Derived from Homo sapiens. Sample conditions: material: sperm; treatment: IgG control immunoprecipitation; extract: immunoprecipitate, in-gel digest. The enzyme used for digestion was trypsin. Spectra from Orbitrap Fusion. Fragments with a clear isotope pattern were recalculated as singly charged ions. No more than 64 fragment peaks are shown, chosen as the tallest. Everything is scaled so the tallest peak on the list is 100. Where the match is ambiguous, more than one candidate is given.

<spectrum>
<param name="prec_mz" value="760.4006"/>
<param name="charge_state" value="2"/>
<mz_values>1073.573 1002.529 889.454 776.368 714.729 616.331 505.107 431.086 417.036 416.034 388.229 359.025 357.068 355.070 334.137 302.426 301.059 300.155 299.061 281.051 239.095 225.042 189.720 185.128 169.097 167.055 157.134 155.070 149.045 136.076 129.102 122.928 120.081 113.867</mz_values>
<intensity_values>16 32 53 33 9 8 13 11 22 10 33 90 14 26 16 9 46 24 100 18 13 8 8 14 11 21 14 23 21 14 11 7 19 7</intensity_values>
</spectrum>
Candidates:
1. LADFALLC(cam)LDGK(fo)R (90%)
PTMs: carbamidomethylation on C8 and formylation on K12 | Elemental formula: C67H110N18O20S | Calculated monoisotopic mass: 1518.7864 Da | Matched intensity: 33% | Bonds covered: 7 of 12 | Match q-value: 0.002 | Source protein: Lactotransferrin (LTF, P02788) | Species: Homo sapiens | Order not shown by the fragments: L1-A2, C8-D10, G11-R13
What each peak is: 120.08 F immonium; 157.13 a2; 185.13 b2; 300.16 b3; 334.14 internal ADF; 388.23 y3; 776.37 y6; 889.45 y7; 1002.53 y8; 1073.57 y9